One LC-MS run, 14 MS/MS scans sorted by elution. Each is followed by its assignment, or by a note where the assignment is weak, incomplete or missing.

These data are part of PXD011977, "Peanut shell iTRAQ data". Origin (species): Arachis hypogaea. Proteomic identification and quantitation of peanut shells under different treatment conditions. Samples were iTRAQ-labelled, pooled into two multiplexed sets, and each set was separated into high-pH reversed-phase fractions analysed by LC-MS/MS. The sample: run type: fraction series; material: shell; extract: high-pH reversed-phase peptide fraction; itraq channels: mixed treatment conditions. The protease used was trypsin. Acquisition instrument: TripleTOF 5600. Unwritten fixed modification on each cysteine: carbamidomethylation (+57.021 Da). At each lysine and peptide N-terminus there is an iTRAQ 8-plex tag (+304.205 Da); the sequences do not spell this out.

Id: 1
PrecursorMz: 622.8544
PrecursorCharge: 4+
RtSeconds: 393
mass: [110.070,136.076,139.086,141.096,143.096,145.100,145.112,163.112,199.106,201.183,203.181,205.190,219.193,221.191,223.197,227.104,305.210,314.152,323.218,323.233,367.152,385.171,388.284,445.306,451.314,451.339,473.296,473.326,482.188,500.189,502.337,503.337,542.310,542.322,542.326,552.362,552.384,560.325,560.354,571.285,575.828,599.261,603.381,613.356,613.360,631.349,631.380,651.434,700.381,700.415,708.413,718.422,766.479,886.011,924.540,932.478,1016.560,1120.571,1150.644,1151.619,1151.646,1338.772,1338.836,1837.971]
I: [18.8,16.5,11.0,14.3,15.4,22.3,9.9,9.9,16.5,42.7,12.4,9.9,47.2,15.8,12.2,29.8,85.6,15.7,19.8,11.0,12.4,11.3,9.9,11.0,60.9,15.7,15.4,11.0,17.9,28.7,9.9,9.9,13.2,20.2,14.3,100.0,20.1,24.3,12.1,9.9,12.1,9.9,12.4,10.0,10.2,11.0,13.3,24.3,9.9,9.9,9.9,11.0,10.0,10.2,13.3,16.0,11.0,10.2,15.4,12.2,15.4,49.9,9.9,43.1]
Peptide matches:
1) PASASTSKPEGTDVTK [99%]
Annotated peaks: {"305.210": "cleaved tag", "385.171": "int PEGT", "445.306": "a2", "451.314": "y1", "473.296": "b2", "542.322": "b3-H2O", "552.362": "y2", "560.325": "b3", "575.828": "y8++", "603.381": "a4", "613.360": "b4-H2O", "631.380": "b4", "651.434": "y3", "700.381": "b5-H2O", "718.422": "b9++", "886.011": "y11++", "924.540": "y6", "1150.644": "y8", "1151.646": "y8 iso1", "1338.772": "b8", "1837.971": "b13"}

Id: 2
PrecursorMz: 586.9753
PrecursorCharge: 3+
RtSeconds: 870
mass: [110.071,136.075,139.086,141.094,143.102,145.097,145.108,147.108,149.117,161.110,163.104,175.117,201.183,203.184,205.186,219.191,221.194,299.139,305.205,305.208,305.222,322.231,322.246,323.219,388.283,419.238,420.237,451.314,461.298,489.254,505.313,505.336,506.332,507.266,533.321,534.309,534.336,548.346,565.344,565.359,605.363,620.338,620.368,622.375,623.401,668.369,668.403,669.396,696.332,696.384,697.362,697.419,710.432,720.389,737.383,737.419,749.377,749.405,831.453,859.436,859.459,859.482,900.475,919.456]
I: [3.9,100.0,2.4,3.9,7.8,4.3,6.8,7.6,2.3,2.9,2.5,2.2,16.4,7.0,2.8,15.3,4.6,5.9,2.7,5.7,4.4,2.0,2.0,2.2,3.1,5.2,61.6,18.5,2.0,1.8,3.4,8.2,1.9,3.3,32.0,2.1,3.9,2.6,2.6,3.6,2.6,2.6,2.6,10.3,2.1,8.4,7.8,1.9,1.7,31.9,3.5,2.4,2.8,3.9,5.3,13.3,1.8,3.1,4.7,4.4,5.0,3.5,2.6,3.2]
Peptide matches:
1) DLYYYN[Deamidated]GNK [99%]
Annotated peaks: {"136.075": "Imm-Y", "420.237": "b1", "451.314": "y1", "505.336": "a2", "533.321": "b2", "565.359": "y2", "605.363": "y3-NH3", "622.375": "y3", "668.403": "a3", "696.384": "b3", "720.389": "y4-NH3", "737.419": "y4", "831.453": "a4", "859.459": "b4", "900.475": "y5"}

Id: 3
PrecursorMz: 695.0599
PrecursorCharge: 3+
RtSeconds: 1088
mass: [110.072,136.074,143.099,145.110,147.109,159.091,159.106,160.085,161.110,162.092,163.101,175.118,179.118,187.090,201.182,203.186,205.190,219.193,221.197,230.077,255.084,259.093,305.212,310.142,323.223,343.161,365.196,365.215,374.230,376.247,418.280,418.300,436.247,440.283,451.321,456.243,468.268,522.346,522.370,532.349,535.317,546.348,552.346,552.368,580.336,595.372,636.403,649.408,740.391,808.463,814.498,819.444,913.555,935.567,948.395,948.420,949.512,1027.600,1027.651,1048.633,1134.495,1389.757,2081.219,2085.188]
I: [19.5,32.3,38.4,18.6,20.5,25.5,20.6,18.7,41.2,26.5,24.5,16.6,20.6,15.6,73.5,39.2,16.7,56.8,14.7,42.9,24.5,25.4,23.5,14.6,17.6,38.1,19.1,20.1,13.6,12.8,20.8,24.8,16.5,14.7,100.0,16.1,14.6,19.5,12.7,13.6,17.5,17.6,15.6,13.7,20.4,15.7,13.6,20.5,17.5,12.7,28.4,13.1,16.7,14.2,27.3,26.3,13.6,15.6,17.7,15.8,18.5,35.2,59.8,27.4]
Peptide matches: no peptide assigned

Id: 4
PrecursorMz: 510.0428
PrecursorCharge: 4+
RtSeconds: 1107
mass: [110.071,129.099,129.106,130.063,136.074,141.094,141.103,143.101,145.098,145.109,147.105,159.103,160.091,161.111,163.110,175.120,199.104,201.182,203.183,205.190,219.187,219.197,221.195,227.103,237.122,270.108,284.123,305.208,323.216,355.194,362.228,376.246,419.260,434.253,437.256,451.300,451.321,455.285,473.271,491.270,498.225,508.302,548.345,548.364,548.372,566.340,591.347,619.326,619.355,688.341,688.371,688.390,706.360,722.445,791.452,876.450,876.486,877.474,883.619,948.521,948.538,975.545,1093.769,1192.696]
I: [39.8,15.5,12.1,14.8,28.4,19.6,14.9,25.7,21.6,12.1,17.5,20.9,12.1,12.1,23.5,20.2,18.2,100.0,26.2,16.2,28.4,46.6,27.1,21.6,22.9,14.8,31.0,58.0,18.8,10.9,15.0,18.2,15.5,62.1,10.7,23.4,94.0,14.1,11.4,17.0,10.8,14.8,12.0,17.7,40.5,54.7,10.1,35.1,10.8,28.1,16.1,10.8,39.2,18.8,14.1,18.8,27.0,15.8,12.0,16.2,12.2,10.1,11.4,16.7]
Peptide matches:
1) EGQSIGVIPEGVDK as its M+1 isotope [80%]
2) EGQSIGVIPDGIDK as its M+1 isotope [20%]
The evidence is split between these peptides.
Annotated peaks for the first candidate: {"284.123": "int PEG", "434.253": "b1", "451.321": "y1", "473.271": "b2-H2O", "491.270": "b2", "548.345": "y2-H2O", "566.340": "y2", "591.347": "a3", "619.326": "b3", "706.360": "b4", "722.445": "y4", "876.486": "b6", "948.538": "y6", "975.545": "b7"}

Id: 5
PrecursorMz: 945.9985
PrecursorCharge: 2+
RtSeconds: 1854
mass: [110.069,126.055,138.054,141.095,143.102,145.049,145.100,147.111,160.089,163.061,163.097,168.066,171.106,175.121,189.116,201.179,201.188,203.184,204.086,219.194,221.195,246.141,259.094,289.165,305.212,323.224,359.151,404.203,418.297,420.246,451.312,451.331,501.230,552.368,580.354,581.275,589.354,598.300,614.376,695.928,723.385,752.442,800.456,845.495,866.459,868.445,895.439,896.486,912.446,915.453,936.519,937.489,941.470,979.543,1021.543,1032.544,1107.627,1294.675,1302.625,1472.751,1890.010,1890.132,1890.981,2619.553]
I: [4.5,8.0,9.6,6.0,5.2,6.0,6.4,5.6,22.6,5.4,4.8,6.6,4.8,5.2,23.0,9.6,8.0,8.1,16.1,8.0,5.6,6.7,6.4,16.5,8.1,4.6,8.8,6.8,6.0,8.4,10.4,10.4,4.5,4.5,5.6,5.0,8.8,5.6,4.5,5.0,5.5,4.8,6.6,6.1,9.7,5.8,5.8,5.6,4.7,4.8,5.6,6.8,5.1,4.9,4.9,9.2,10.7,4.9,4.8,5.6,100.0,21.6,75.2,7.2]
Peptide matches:
1) NAVYNLQWPPN[Deamidated]GGR [70%]
Annotated peaks: {"175.121": "y1", "289.165": "y3", "581.275": "y6-NH3", "589.354": "b3", "598.300": "y6", "752.442": "b4", "866.459": "b5", "912.446": "y8", "937.489": "precursor-NH3++", "979.543": "b6", "1107.627": "b7", "1302.625": "y11", "1472.751": "y13"}

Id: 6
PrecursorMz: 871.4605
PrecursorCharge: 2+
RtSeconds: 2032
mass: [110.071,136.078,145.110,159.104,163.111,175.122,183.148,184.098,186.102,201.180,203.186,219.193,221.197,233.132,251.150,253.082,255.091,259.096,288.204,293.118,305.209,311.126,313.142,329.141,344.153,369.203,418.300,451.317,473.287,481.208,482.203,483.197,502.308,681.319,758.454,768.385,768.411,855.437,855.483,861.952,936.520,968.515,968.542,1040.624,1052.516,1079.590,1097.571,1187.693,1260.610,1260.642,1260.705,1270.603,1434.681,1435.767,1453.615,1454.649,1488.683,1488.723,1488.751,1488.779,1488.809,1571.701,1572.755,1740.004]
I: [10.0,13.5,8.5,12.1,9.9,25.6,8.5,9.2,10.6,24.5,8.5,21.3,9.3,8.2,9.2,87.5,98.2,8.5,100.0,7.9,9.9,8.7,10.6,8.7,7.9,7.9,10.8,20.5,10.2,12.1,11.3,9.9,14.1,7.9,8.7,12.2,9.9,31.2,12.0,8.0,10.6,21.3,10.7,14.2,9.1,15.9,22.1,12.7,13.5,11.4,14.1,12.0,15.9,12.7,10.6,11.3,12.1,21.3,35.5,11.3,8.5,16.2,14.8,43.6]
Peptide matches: unidentified

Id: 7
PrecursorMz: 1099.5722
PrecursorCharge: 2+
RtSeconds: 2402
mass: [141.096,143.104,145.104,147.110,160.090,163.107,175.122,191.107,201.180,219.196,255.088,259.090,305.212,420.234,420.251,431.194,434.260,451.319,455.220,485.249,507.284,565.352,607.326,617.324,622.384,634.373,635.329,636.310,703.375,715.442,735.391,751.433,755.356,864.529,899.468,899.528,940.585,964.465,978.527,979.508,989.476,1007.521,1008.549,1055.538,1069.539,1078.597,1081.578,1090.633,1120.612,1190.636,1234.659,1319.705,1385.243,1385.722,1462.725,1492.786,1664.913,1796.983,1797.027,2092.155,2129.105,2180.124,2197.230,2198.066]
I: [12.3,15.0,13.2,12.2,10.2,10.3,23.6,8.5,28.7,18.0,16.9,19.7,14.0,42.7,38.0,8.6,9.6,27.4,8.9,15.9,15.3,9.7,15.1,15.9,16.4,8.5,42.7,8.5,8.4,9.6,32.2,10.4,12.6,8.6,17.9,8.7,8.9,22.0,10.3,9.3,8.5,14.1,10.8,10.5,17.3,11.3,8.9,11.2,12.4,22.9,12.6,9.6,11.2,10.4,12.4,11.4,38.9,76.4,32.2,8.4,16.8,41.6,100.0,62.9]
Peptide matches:
1) DSQPFQIIGGDLHYFR as its M+1 isotope [99%]
Annotated peaks: {"175.122": "y1", "305.212": "cleaved tag", "420.234": "b1", "485.249": "y3", "607.326": "a3", "617.324": "b3-H2O", "635.329": "b3", "735.391": "y5", "964.465": "y8", "979.508": "a6", "1007.521": "b6", "1120.612": "b7", "1190.636": "y10", "1462.725": "b11"}

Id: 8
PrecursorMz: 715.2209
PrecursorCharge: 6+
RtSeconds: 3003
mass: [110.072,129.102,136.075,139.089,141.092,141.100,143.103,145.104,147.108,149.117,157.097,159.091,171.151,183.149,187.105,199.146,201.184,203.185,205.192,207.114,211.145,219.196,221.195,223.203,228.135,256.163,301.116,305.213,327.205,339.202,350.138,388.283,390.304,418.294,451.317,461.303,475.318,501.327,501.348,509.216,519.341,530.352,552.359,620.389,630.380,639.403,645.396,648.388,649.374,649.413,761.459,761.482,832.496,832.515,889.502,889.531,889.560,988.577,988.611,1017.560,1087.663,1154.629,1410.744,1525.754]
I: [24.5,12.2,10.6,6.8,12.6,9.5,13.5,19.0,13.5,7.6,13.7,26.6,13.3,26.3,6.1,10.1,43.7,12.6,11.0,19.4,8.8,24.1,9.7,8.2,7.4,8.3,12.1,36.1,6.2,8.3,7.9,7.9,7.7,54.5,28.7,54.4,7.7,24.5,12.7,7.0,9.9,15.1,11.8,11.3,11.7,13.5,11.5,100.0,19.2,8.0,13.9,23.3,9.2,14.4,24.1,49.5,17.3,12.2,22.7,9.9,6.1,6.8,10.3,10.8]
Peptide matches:
1) ITEIAGVVVSFDPKPIQGDWN[Deamidated]GAGAHTNYSTK [80%]
Annotated peaks: {"110.072": "Imm-H", "129.102": "int GV-CO", "136.075": "Imm-Y", "157.097": "int GV", "159.091": "Imm-W", "171.151": "int VV-CO", "183.149": "int PI-CO", "199.146": "int VV", "211.145": "int PI", "228.135": "int AGV", "301.116": "int QGD", "305.213": "cleaved tag", "327.205": "int AGVV", "339.202": "int PIQ", "350.138": "int SFD", "390.304": "a1", "418.294": "b1", "451.317": "y1", "501.327": "b2-H2O", "519.341": "b2", "552.359": "y2", "620.389": "a3", "630.380": "b3-H2O", "639.403": "y3", "648.388": "b3", "761.482": "b4", "832.515": "b5", "889.531": "b6", "988.611": "b7", "1017.560": "y6", "1087.663": "b8", "1154.629": "y7", "1410.744": "y11", "1525.754": "y12"}

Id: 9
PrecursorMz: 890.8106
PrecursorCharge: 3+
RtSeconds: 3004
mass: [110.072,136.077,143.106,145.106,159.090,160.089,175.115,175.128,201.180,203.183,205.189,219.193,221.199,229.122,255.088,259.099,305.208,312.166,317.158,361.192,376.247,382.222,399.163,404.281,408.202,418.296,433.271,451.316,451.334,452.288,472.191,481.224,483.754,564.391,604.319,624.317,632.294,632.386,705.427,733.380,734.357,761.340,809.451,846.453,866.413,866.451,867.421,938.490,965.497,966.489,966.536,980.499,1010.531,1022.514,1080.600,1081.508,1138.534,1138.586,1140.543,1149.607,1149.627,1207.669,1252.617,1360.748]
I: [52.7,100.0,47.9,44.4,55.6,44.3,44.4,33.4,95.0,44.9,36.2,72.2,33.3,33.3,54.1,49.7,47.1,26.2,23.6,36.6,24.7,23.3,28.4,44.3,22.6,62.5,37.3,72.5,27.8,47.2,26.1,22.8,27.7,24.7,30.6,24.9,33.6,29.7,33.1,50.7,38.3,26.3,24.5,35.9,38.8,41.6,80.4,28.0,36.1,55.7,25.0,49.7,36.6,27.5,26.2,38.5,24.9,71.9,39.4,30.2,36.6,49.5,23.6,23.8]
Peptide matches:
1) FGN[Deamidated]QDVIAGVILGTGTNAAYVER [35%]
2) FGNQ[Deamidated]DVIAGVILGTGTNAAYVER [10%]
The fragments leave the site open.
Annotated peaks for the first candidate: {"136.077": "Imm-Y", "452.288": "b1", "867.421": "b5", "938.490": "a6", "966.489": "b6", "980.499": "y9", "1081.508": "y10", "1138.534": "y11"}

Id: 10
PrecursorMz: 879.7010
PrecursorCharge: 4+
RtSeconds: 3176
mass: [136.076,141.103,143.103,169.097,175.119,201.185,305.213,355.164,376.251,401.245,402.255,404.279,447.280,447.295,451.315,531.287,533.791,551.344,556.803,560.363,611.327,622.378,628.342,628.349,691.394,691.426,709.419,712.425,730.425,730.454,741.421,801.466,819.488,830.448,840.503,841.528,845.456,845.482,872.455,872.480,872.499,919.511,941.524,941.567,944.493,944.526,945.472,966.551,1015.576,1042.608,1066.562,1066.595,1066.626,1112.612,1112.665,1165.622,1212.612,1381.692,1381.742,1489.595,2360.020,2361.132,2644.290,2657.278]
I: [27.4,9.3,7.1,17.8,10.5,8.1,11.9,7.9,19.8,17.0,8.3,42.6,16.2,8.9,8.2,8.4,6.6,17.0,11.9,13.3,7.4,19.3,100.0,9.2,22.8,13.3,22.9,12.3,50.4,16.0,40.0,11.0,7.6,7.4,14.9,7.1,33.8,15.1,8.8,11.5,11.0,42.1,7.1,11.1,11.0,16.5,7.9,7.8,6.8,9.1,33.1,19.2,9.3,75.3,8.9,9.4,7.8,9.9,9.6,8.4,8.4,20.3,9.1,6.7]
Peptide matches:
1) VFASYPN[Deamidated]GYNVDFTHDIDLTTVLPEQVR [50%]
2) VFASYPNGYNVDFTHDIDLTTVLPEQVR as its M+1 isotope [20%]
3) VFASYPNGYN[Deamidated]VDFTHDIDLTTVLPEQVR [10%]
Annotated peaks for the first candidate: {"136.076": "Imm-Y", "175.119": "y1", "305.213": "cleaved tag", "355.164": "int PEQ", "404.279": "b1", "531.287": "y4", "551.344": "b2", "622.378": "b3", "628.342": "y5", "709.419": "b4", "741.421": "y6", "840.503": "y7", "872.480": "b5", "941.524": "y8", "1042.608": "y9", "1066.562": "b7-H2O", "2361.132": "b18", "2644.290": "y23"}

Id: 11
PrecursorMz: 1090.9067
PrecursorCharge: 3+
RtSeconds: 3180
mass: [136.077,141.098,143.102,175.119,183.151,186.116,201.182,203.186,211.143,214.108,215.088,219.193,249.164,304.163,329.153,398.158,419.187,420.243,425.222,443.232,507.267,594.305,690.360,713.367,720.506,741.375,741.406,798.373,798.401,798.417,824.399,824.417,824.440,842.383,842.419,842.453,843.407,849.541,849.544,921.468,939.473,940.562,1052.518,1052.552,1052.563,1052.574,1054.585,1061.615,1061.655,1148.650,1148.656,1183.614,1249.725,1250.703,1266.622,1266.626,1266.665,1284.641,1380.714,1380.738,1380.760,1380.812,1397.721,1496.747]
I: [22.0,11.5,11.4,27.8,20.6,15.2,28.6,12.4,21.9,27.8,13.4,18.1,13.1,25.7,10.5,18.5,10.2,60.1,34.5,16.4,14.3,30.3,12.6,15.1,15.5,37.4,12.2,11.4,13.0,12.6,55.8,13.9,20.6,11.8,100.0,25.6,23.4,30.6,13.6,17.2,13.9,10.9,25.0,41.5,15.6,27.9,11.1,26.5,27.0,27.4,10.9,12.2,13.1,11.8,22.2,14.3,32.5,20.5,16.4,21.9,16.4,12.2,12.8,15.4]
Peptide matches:
1) DSSFTPLMTLYLTDMTSPDEIKR as its M+1 isotope [99%]
Annotated peaks: {"136.077": "Imm-Y", "175.119": "y1", "420.243": "b1", "443.232": "int TPLM", "507.267": "b2", "594.305": "b3", "720.506": "y3", "741.375": "b4", "824.417": "b5-H2O", "842.419": "b5", "849.544": "y4", "921.468": "b6-H2O", "939.473": "b6", "1052.552": "b7", "1061.615": "y6", "1148.656": "y7", "1183.614": "b8", "1249.725": "y8", "1266.626": "b9-H2O", "1284.641": "b9", "1380.738": "y9", "1397.721": "b10"}

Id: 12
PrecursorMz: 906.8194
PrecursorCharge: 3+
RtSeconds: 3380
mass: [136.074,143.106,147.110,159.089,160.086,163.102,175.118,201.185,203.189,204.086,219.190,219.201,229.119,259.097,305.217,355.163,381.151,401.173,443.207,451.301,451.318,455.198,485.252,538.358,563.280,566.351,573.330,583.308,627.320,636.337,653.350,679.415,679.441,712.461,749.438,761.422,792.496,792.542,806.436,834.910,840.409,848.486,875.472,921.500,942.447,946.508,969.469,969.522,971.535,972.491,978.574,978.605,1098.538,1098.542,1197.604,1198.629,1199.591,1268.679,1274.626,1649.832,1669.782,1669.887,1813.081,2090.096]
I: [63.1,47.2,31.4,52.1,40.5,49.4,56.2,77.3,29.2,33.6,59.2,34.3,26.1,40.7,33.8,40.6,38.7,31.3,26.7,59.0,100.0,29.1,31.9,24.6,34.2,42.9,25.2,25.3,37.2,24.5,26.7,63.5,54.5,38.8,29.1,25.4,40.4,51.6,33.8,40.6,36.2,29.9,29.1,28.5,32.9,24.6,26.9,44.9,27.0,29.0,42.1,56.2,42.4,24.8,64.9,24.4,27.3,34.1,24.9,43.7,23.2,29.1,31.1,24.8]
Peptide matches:
1) MAELGYEVAQSNAAWILDK as its M+1 isotope [75%]
2) MAELGYEVAQSN[Deamidated]AAWILDK [10%]
Annotated peaks for the first candidate: {"136.074": "Imm-Y", "159.089": "Imm-W", "443.207": "int NAAW", "451.318": "y1", "566.351": "y2", "636.337": "b3", "679.441": "y3", "806.436": "b5", "978.605": "y5", "1098.542": "b7", "1197.604": "b8"}

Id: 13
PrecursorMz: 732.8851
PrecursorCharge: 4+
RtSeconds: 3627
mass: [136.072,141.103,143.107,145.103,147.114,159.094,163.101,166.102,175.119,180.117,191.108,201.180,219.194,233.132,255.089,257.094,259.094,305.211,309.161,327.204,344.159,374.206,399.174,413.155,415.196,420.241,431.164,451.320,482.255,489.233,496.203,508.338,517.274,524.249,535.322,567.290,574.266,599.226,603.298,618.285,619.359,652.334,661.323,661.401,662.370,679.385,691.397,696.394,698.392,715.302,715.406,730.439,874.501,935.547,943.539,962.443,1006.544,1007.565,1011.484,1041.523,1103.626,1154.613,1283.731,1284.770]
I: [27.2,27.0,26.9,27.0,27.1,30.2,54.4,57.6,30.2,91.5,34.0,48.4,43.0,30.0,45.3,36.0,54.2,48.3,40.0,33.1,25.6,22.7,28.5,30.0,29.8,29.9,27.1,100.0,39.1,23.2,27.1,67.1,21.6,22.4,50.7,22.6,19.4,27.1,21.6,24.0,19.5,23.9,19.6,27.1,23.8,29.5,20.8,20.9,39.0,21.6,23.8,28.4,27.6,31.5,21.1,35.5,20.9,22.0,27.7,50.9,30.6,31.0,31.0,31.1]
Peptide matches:
1) VMYVEDIAEGLENGPAALVGLYSGR as its M+1 isotope [60%]
2) VMYVEDIAEGLEN[Deamidated]GPAALVGLYSGR [25%]
A deamidated peptide is hard to tell from a heavier isotope of the unmodified one.
Annotated peaks for the first candidate: {"175.119": "y1", "305.211": "cleaved tag", "535.322": "b2", "652.334": "y6", "698.392": "b3", "935.547": "y9", "1041.523": "b6", "1103.626": "y11", "1154.613": "b7"}

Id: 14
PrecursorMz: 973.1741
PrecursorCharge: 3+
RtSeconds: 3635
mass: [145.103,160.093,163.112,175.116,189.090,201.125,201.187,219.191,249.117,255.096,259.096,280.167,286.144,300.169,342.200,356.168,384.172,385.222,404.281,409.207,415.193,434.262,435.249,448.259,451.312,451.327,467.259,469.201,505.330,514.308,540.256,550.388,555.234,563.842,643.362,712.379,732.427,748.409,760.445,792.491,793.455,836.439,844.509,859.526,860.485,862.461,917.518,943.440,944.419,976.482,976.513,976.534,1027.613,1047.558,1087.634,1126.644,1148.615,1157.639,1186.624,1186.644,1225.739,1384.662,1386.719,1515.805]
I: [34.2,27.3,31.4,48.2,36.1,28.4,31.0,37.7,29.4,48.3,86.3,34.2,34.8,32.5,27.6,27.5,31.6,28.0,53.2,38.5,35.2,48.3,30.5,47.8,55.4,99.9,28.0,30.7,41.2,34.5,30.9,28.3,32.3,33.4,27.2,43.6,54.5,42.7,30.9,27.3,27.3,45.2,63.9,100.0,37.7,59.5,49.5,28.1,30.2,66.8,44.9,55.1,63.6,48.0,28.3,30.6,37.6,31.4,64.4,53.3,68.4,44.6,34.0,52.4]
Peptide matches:
1) EPVTLLEYSM[Oxidation]NAVTEGIDAIATTR as its M+3 isotope [35%]
2) EPVTLLEYSM[Oxidation]N[Deamidated]AVTEGIDAIATTR as its M+2 isotope [10%]
A deamidated peptide is hard to tell from a heavier isotope of the unmodified one.
Annotated peaks for the first candidate: {"175.116": "y1", "434.262": "b1", "448.259": "y4", "844.509": "b5", "860.485": "y8", "917.518": "y9"}